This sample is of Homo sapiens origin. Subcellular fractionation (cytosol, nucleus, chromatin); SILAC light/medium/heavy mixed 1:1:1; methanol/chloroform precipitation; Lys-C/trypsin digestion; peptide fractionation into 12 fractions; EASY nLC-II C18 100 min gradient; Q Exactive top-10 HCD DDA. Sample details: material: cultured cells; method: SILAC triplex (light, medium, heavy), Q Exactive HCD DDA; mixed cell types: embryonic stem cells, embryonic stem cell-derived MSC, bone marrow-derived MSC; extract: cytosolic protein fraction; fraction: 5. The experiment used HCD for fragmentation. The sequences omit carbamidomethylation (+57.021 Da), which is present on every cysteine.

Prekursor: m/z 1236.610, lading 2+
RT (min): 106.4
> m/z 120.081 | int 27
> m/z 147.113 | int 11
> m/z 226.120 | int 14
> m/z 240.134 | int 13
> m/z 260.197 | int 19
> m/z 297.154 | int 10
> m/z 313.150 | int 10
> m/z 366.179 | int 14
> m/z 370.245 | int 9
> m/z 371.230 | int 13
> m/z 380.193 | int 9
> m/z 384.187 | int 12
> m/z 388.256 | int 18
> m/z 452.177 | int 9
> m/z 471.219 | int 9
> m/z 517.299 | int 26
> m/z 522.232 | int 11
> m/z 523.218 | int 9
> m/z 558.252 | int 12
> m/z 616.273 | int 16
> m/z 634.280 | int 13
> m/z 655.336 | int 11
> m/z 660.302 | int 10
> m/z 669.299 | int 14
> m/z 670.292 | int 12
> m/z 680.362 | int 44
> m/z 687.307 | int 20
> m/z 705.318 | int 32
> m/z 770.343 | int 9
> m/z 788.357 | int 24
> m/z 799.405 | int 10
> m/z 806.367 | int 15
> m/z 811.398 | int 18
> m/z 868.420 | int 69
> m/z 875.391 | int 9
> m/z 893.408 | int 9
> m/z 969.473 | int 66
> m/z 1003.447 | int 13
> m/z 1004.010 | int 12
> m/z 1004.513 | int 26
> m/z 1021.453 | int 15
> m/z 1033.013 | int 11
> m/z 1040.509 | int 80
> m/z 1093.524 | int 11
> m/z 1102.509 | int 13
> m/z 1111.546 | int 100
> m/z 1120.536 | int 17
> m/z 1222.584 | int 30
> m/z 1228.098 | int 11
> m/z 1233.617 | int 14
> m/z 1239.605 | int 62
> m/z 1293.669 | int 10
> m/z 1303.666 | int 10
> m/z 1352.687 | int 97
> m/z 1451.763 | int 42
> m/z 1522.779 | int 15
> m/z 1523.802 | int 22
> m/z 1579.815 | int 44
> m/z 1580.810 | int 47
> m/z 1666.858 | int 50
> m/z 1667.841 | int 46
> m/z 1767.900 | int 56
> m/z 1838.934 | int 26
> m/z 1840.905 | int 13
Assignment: FSSSGPAATSGAVLQAATGMYEQLK
Confidence: almost certain
Other contenders: none found
Modified residues: none | Elemental formula: C107H170N28O37S | Monoisotopic mass: 2471.2002 Da | Intensity explained: 83% | Bonds covered: 19 of 24 | Observed mass: 2471.205 Da | Residues whose order the peaks leave open: F1-G5, P6-A7
Annotation: 147.113 is y(1)+, 260.197 is y(2)+, 388.256 is y(3)+, 517.299 is y(4)+, 680.362 is y(5)+, 811.398 is y(6)+, 868.420 is y(7)+, 969.473 is y(8)+, 1040.509 is y(9)+, 1111.546 is y(10)+, 1239.605 is y(11)+, 1352.687 is y(12)+, 1451.763 is y(13)+, 1522.779 is y(14)+, 1579.815 is y(15)+, 1666.858 is y(16)+, 1767.900 is y(17)+, 1838.934 is y(18)+, 1004.010 is y(20)++, 634.280 is b(7)+, 705.318 is b(8)+, 806.367 is b(9)+, 893.408 is b(10)+, 1021.453 is b(12)+, 1120.536 is b(13)+, 1233.617 is b(14)+, 370.245 is y(3)-H2O+, 371.230 is y(3)-NH3+, 1093.524 is y(10)-H2O+, 1222.584 is y(11)-NH3+, 616.273 is b(7)-H2O+, 687.307 is b(8)-H2O+, 788.357 is b(9)-H2O+, 875.391 is b(10)-H2O+, 1003.447 is b(12)-H2O+, 1102.509 is b(13)-H2O+, 1228.098 is precursor-NH3++, 226.120 is internal GPA, 240.134 is internal PAA, 297.154 is internal GPAA, 313.150 is internal SGPA, 120.081 is imm(F), 1004.513 is y(20)++ iso1, 1580.810 is y(15)+ iso1